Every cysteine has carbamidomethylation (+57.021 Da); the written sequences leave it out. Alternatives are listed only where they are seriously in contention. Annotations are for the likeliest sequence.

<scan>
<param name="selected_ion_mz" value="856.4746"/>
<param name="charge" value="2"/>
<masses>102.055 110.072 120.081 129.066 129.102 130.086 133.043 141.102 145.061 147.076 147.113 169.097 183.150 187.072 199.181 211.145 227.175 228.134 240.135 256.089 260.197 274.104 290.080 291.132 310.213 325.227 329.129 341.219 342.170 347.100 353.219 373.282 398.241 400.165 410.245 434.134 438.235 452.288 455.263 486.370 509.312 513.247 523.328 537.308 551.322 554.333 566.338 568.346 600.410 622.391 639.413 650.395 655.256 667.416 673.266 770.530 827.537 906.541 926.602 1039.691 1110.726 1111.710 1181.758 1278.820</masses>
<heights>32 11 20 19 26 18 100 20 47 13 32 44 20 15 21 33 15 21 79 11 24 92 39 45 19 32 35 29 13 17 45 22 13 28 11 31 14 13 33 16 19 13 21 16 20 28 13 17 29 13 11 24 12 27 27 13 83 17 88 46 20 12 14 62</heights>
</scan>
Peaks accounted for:
133.04 → imm C(cam)
274.10 → b3
926.60 → y9
827.54 → y8
240.14 → internal PAA
1278.82 → y13
145.06 → b2
1039.69 → y10
353.22 → internal PAAI
329.13 → internal CPA
147.11 → y1
102.06 → imm E
434.13 → b4
341.22 → internal INL
600.41 → y5
400.17 → internal CPAA
673.27 → b7
129.10 → y1-H2O
260.20 → y2
373.28 → y3
228.13 → internal GGI
1110.73 → y11
509.31 → internal PAAIVG
130.09 → y1-NH3
347.10 → internal GEC
486.37 → y4
1181.76 → y12
452.29 → internal PAAIV
398.24 → internal GINL
655.26 → b7-H2O
256.09 → b3-H2O
Putative IDs:
1) SGECPAAIVGGINLLLK (0.99)
Modified residues: only the fixed ones
Molecular formula: C75H130N20O23S
Protein: Fatty acid synthase (Fasn, P12785)
Position in protein: 177-193
Organism: Rattus norvegicus
Precursor neutral mass: 1710.935 Da
Order not shown by the fragments: S1-G2, G10-I12

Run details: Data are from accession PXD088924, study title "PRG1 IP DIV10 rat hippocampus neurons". The sample is from Rattus norvegicus. Sample conditions: material: primary hippocampal neurons, immunoprecipitate; time: 10 days in vitro. Digested with trypsin. Mass spectrometer used: Q Exactive HF-X. Fragment peaks have been charge-reduced to 1+ wherever their charge could be determined.